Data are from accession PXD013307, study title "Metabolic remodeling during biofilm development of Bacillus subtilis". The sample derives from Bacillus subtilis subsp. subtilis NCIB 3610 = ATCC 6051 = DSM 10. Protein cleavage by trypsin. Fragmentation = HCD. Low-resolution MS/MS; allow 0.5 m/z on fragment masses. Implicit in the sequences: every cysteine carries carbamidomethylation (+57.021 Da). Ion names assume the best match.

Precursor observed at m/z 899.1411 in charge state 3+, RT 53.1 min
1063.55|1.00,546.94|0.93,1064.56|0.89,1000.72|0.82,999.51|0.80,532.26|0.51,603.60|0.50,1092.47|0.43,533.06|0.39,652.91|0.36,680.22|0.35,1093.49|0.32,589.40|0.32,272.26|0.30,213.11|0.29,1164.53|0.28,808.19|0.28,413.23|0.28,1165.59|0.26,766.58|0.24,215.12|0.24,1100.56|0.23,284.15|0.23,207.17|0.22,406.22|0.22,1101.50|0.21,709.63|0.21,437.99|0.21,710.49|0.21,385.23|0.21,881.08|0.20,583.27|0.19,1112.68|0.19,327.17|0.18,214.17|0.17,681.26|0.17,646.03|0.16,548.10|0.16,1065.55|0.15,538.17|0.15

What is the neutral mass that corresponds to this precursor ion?
2694.401 Da, from (m/z − 1.00728) × 3.

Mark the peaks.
[(272.26, "y2 +PR"), (385.23, "y3 +L"), (1063.55, "y9"), (532.26, "y9++"), (1164.53, "y10 +T"), (284.15, "b5++"), (680.22, "b6 +L"), (1092.47, "b10"), (546.94, "b10++"), (603.60, "b11++ +I"), (652.91, "b12++ +V"), (709.63, "b13++ +N"), (766.58, "b14++ +L"), (808.19, "y6 or b15-H2O++"), (681.26, "b6 iso1"), (1093.49, "b10 iso1")]

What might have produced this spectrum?
PPKEDLPDAEIVNLTPGTM(+15.99)LYLPR - 0.99

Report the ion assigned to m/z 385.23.
That's y3 at m/z 385.23, in other words the last 3 residues (LPR), charge 1+.